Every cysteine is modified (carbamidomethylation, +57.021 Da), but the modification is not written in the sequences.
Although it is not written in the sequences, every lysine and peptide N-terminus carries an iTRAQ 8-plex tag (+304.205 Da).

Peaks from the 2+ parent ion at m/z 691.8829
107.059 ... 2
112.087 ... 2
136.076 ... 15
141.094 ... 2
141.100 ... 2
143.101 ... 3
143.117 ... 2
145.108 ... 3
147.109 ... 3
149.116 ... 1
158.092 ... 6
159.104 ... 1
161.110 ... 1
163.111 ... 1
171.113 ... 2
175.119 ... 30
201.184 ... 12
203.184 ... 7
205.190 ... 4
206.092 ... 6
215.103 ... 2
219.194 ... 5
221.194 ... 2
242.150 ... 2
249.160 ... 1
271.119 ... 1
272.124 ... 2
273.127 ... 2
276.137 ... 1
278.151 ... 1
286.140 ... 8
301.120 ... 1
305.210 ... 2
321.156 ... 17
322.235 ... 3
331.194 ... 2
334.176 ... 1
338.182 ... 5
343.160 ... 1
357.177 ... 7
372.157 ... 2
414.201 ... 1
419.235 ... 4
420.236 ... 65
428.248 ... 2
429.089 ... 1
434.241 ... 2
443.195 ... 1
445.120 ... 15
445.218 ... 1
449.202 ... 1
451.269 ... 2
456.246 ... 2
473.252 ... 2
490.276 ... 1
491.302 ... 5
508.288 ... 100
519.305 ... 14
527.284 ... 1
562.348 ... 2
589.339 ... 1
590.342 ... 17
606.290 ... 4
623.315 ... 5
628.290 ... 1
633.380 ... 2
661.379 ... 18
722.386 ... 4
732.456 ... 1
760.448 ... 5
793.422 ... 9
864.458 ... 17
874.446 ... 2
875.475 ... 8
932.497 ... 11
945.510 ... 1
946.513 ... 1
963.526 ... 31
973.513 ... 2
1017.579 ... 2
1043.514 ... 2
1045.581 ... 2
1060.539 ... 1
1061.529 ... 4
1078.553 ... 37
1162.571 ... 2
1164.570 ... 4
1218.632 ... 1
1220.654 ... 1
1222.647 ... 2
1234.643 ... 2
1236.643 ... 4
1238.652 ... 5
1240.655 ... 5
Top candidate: DVAAVN(+0.98)GLYR
Chance of being right: 99%
Other contenders: none in contention
Formula: C54[13C]7H99N16[15N]O19
Calculated mass: 1381.7508 Da
Precursor mass error: +0.3 ppm
Share of listed intensity explained: 70%
Neutral mass: 1381.751 Da
Stretches of unproven order: none
Labelled peaks: 112.087 R-17 immonium | 136.076 Y immonium | 143.117 internal-VA-28 | 158.092 y1-17 | 171.113 internal-VA | 175.119 y1 | 215.103 internal-VN(+0.98) | 242.150 internal-VAA | 272.124 internal-VN(+0.98)G | 286.140 internal-AVN(+0.98) | 305.210 intact tag | 321.156 y2-17 | 334.176 internal-GLY | 338.182 y2 | 343.160 internal-AVN(+0.98)G | 357.177 internal-AAVN(+0.98) | 420.236 b1 | 434.241 y3-17 | 449.202 internal-N(+0.98)GLY | 451.269 y3 | 490.276 y4-18 | 508.288 y4 | 519.305 b2 | 562.348 a3 | 590.342 b3 | 606.290 y5-17 | 623.315 y5 | 633.380 a4 | 661.379 b4 | 722.386 y6 | 732.456 a5 | 760.448 b5 | 793.422 y7 | 864.458 y8 | 875.475 b6 | 932.497 b7 | 963.526 y9 | 1017.579 a8 | 1045.581 b8

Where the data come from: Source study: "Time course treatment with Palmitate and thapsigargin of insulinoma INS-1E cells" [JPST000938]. Sample organism: Rattus rattus. Conditions of this sample: material: INS-1E insulinoma cells; strain: INS-1E. Digest: trypsin. How were the spectra acquired? On LTQ Orbitrap Velos, using HCD.